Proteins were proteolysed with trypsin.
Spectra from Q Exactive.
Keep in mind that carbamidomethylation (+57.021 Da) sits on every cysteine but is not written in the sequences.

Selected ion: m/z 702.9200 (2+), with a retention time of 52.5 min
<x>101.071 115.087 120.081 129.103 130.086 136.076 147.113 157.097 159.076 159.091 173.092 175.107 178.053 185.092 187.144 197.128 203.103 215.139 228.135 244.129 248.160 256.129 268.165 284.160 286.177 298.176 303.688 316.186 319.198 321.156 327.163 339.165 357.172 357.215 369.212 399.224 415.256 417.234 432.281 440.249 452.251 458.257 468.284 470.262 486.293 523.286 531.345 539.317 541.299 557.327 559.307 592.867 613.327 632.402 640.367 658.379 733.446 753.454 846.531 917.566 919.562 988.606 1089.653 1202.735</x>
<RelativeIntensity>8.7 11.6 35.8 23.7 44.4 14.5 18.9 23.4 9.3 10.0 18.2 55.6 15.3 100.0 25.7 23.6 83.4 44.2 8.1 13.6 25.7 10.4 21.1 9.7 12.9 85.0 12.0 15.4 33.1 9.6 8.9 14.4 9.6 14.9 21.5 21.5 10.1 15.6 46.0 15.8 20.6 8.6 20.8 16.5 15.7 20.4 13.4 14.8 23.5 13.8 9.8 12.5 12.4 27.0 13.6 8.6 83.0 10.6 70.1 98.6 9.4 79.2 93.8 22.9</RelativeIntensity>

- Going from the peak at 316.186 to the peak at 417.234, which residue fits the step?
  Gap 101.048: threonine (T), residue mass 101.048.

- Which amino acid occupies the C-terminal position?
  Threonine (T)

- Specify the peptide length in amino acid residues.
  Its length is 14 residues.

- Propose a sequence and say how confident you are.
  1) TTLTAAITTVLAKT - 0.99

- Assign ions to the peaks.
  internal TA (173.092), a2 (175.107), b2-H2O (185.092), internal TL-CO (187.144), internal TL-H2O (197.128), b2 (203.103), internal TL (215.139), internal TAA (244.129), y2 (248.160), internal LTA-H2O (268.165), internal LTA (286.177), b3-H2O (298.176), b3 (316.186), y3 (319.198), internal LTAA (357.215), b4-H2O (399.224), y4-NH3 (415.256), b4 (417.234), y4 (432.281), b5-H2O (470.262), y10-NH3++ (486.293), y5 (531.345), b6-H2O (541.299), b6 (559.307), y12-H2O++ (592.867), y6 (632.402), y7 (733.446), y8 (846.531), y9 (917.566), y10 (988.606), y11 (1089.653), y12 (1202.735)

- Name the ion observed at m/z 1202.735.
  What appears at m/z 1202.735 is y12, namely the last 12 residues (LTAAITTVLAKT), charge 1+.

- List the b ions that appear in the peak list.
  b2, b3, b4 and b6.